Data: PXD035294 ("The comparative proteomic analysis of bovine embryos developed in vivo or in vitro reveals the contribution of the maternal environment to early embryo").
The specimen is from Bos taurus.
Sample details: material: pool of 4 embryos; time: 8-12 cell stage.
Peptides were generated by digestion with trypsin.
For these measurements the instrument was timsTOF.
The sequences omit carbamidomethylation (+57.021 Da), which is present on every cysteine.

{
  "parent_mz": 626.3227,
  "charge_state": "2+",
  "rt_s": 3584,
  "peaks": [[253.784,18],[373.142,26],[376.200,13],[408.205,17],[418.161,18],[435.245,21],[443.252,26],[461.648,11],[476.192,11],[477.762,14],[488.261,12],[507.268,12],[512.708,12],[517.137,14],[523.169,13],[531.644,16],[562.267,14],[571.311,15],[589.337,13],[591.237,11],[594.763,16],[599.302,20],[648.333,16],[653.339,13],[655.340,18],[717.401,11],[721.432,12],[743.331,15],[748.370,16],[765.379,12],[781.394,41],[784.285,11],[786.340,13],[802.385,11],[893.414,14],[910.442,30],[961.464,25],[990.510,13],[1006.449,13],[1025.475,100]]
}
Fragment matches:
1025.48 → y8
781.39 → y6
910.44 → y7
435.25 → y3
599.30 → b5
571.31 → a5
893.41 → y7-NH3
653.34 → y5
488.26 → y4-H2O
717.40 → y6-CH4SO
Candidates, best first:
1) LLDEQFAM(ox)LR [confident]
Molecular formula: C55H90N14O17S; Theoretical neutral mass: 1250.6329 Da; Precursor mass error: -1.6 ppm; Cleavages seen: 5 of 9; Organism: Bos taurus